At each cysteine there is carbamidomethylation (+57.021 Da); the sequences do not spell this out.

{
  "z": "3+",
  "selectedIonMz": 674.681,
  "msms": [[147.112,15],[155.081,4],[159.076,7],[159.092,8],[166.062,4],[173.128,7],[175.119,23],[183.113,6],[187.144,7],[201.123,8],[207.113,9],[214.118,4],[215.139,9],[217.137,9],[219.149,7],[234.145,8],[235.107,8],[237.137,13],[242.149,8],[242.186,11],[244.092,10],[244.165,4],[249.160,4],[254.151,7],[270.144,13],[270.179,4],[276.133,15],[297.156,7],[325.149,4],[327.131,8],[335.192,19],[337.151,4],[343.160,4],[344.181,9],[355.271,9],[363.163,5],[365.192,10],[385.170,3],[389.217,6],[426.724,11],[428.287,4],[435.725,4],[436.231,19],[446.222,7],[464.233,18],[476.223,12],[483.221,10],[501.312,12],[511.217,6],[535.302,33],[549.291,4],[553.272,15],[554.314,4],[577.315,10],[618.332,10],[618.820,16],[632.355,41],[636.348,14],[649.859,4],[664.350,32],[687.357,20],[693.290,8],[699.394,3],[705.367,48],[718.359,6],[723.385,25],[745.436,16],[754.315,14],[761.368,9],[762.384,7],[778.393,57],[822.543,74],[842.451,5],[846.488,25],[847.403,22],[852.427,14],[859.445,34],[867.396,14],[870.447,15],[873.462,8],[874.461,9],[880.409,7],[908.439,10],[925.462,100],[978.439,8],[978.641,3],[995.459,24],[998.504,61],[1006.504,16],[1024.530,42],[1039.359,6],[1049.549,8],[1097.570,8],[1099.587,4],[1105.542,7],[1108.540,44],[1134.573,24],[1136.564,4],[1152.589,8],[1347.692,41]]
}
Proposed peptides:
1) VHQAVTSFQVFNSLETSK, confident, 99%
Calculated mass: 2021.0218 Da
Bond coverage: 16 of 17
From protein: Transmembrane protein 214 (NEMVEDRAFT_v1g244785, A7SEU8)
Protein positions: 464-481
Protein's organism: Nematostella vectensis
Measured neutral mass: 2021.021 Da
Order taken from the database: V1-H2
Fragment annotation: 147.112: y1; 159.092: y3-H2O++; 173.128: internal VT-CO; 183.113: internal VT-H2O; 201.123: internal VT; 207.113: internal SF-CO; 234.145: y2; 235.107: internal SF; 237.137: b2; 276.133: internal FQ; 335.192: y3; 344.181: internal LET; 363.163: internal SFQ; 365.192: b3; 426.724: b8-H2O++; 435.725: b8++; 436.231: b4; 446.222: y4-H2O; 464.233: y4; 535.302: b5; 549.291: b10++; 577.315: y5; 618.332: b6-H2O; 636.348: b6; 664.350: y6; 705.367: b7-H2O; 723.385: b7; 761.368: y7-NH3; 778.393: y7; 842.451: a8; 852.427: b8-H2O; 870.447: b8; 908.439: y8-NH3; 925.462: y8; 998.504: b9; 1006.504: y9-H2O; 1024.530: y9; 1097.570: b10; 1134.573: y10-H2O; 1152.589: y10

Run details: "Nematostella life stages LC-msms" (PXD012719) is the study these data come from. Sample species: Nematostella vectensis. The sample was digested using trypsin. Analysis was carried out on Q Exactive. Peaks come from MaxQuant's processed lists, in which most multiply charged fragments are given as 1+.